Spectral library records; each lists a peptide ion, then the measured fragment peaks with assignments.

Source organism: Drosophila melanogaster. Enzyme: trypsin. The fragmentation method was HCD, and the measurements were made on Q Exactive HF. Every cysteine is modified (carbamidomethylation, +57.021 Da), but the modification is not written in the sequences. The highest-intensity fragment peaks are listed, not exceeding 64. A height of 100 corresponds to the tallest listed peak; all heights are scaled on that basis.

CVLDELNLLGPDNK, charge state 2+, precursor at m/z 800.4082
120.081[4%]
129.103[4%] y1-18
133.043[9%] a1
136.076[12%]
141.102[11%]
147.113[3%] y1
167.081[8%]
169.097[9%]
175.119[9%]
187.090[4%]
195.077[14%]
196.060[14%]
213.087[10%]
215.085[10%]
219.181[35%]
232.112[100%] a2
250.118[9%]
259.075[18%]
260.106[45%] b2
260.135[3%]
261.072[9%]
261.155[13%] y2
262.151[8%]
277.086[7%]
358.161[7%] int. LDE
373.117[26%]
373.188[7%] b3
375.116[20%]
418.242[18%]
473.238[19%] y4
488.219[4%] b4
508.183[6%]
509.185[7%]
510.188[9%]
513.232[7%] y5-17
530.258[56%] y5
536.183[4%]
537.185[7%]
538.181[4%]
565.312[13%]
643.342[20%] y6
678.399[18%]
679.400[19%]
756.428[10%] y7
777.462[11%]
778.473[12%]
779.463[13%]
782.404[11%]
870.476[12%] y8
878.512[17%]
879.514[30%]
880.515[31%]
983.552[12%] y9
1041.576[9%]
1042.579[32%]
1043.574[39%]
1112.590[10%] y10
1205.611[7%]
1206.639[11%]
1227.623[17%] y11
1319.680[9%]
1320.678[16%]
1321.688[21%]
1340.704[25%] y12
P(correct): 99%

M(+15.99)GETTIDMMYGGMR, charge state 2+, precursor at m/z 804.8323
113.071[3%]
120.081[9%]
129.103[6%]
136.076[2%] imm Y
141.066[19%] b2-64
147.113[3%]
171.149[7%]
175.120[12%] y1
177.069[9%] a2
185.092[6%]
187.072[3%] int. GE
191.118[2%]
201.123[2%]
205.065[62%] b2
213.088[5%] int. ET-18
218.700[12%]
218.726[19%]
219.113[6%]
231.099[3%] int. ET
242.078[9%]
242.112[2%]
252.098[3%]
258.108[2%]
270.109[27%] b3-64
314.171[2%]
316.095[5%] b3-18
334.107[43%] b3
353.145[8%]
363.182[3%] y3
371.156[6%] b4-64
399.137[2%]
403.175[3%] y4-17
417.142[10%] b4-18
420.204[20%] y4
435.157[7%] b4
454.193[3%]
478.267[3%]
483.154[3%]
500.177[10%]
518.196[6%] b5-18
549.281[2%]
566.239[3%] y5-17
583.268[27%] y5
585.282[3%]
604.343[2%]
700.406[10%]
714.309[27%] y6
834.388[2%]
845.348[58%] y7
912.374[2%]
960.376[100%] y8
971.511[6%]
976.376[3%]
990.492[6%]
1061.519[10%]
1073.463[53%] y9
1075.450[3%]
1174.507[49%] y10
1239.536[3%]
1258.576[2%]
1275.557[64%] y11
1404.582[8%]
1461.603[10%]
1462.634[3%]
P(correct): 99%

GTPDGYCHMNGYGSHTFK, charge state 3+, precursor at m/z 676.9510
147.113[27%] y1
154.323[9%]
159.077[12%] b2
169.578[14%]
169.592[8%]
175.120[95%]
185.092[28%]
185.166[9%]
193.097[25%]
199.180[13%]
213.087[38%]
219.978[91%]
220.000[29%]
253.757[7%]
270.109[8%] int. PDG
287.132[10%]
294.180[38%] y2
302.135[10%]
303.177[15%]
308.127[8%] int. YGS
351.638[15%]
365.634[10%]
395.231[16%] y3
454.233[8%]
459.215[12%]
489.245[10%]
577.296[9%]
581.294[8%]
618.587[13%]
624.267[26%]
634.317[100%]
649.226[8%]
659.295[10%]
660.333[40%]
661.318[29%]
668.293[40%]
720.318[11%]
730.263[28%] int. PDGYCH
780.297[12%]
801.343[9%] y13^2+
821.343[14%] y14-17^2+
829.847[48%] y14^2+
839.405[12%] y7
862.410[10%]
865.361[10%]
870.354[7%]
871.344[10%]
878.854[29%] y15-17^2+
887.359[37%] y15^2+
887.868[45%] y15^2+ M+1
896.430[37%] y8
912.441[15%]
913.456[14%]
927.372[12%] y16-17^2+
935.893[29%] y16^2+
952.445[15%]
1010.479[44%] y9
1051.481[14%]
1141.506[23%] y10
1208.141[7%]
1278.574[9%] y11
1438.587[7%] y12
1613.505[7%]
1865.582[8%]
P(correct): 99%

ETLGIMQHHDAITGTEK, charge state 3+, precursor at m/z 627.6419
130.086[9%] y1-17
136.076[41%]
140.070[18%]
143.118[10%]
147.112[10%] y1
158.081[6%]
175.118[11%]
183.077[8%]
185.092[16%]
187.144[9%]
190.064[7%]
195.076[8%]
197.128[7%]
200.103[16%]
201.032[13%]
203.103[8%] a2
213.087[19%] b2-18
215.138[11%]
218.059[47%]
231.098[8%] b2
235.143[15%]
243.134[6%]
258.146[7%] y2-18
276.155[7%] y2
280.165[6%]
290.112[22%]
308.160[9%]
326.170[14%] b3-18
338.181[6%]
347.204[6%]
367.236[6%]
368.237[8%]
381.121[20%]
383.192[16%] b4-18
434.222[8%] y4
460.287[6%]
481.322[7%]
486.243[8%] y9^2+
489.278[8%]
535.273[16%] y5
554.772[13%] y10^2+
589.333[8%]
602.366[12%]
610.295[8%] y11-17^2+
618.803[6%] y11^2+
648.354[7%] y6
684.321[27%] y12^2+
717.382[12%]
719.390[11%] y7
731.401[21%]
740.863[6%] y13^2+
760.870[6%] y14-17^2+
768.400[8%]
769.376[34%] y14^2+
774.410[100%]
825.918[12%] y15^2+
834.412[15%] y8
835.429[5%]
844.487[38%]
873.478[45%]
971.478[23%] y9
1036.537[33%]
1108.533[9%] y10
1723.121[7%]
P(correct): 99%